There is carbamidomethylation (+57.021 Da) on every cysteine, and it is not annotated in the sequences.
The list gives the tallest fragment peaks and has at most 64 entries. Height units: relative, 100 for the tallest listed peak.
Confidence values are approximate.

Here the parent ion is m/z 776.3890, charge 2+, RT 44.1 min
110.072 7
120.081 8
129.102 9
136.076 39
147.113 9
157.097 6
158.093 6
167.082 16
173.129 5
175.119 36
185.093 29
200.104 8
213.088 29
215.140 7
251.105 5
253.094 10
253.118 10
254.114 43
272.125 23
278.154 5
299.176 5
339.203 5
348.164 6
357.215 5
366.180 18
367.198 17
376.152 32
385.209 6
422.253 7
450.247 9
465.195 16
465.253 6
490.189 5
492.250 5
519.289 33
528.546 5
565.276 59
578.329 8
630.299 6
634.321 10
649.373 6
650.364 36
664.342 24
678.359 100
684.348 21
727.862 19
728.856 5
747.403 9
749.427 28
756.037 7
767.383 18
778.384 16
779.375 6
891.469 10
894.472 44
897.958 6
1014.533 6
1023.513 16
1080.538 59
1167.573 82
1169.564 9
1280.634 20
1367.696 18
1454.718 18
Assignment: PSSLSGEFLDTKDR - 99%
Mods: none | Theoretical neutral mass: 1550.7577 Da | Precursor mass error: +3.7 ppm | Explained intensity: 47% | Bond coverage: 11 of 13 | Observed mass: 1550.763 Da
Fragment ions: 120.081 (imm(F)) | 157.097 (a2) | 158.093 (y1-NH3) | 167.082 (b2-H2O) | 175.119 (y1) | 185.093 (b2) | 254.114 (b3-H2O) | 272.125 (b3) | 357.215 (a4) | 367.198 (b4-H2O) | 385.209 (b4) | 519.289 (y4) | 634.321 (y5) | 684.348 (y12 2+) | 727.862 (y13 2+) | 747.403 (y6) | 767.383 (precursor-H2O 2+) | 894.472 (y7) | 1023.513 (y8) | 1080.538 (y9) | 1167.573 (y10) | 1367.696 (y12) | 1454.718 (y13)

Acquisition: Taxonomy: Homo sapiens. Peptide fragmentation: HCD.